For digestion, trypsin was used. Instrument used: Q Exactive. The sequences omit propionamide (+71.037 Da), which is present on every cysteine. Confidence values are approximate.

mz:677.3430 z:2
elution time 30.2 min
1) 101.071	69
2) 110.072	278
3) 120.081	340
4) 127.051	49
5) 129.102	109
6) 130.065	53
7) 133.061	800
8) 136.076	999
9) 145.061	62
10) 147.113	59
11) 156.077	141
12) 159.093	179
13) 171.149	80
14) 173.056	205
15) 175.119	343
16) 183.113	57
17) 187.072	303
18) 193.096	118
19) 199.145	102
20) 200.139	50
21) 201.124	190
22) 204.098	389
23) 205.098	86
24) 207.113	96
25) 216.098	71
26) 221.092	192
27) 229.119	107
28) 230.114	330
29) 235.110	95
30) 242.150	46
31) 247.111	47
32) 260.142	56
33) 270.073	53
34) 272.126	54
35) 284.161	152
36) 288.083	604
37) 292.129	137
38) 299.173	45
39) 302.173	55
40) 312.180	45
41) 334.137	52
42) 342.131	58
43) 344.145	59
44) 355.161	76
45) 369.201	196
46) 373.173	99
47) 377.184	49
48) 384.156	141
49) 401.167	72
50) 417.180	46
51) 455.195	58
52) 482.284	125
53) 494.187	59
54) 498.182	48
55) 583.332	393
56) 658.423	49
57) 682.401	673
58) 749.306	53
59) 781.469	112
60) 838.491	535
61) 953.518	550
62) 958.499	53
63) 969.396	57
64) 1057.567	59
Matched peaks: 110.072 H immonium | 145.061 a2 | 173.056 b2 | 175.119 y1 | 270.073 b3-H2O | 272.126 int DGV | 288.083 b3 | 312.180 y2 | 344.145 int DDL | 369.201 y3 | 373.173 a4 | 401.167 b4 | 482.284 y4 | 498.182 b5-H2O | 583.332 y5 | 682.401 y6 | 781.469 y7 | 838.491 y8 | 953.518 y9
Proposed sequence: GDDLDGVVTLGHR, probability 0.99
Formula: C56H92N18O21
Precursor mass error: +2.2 ppm
Backbone bonds with an ion: 11 of 12
Order not fixed by the main ion series: G1-D2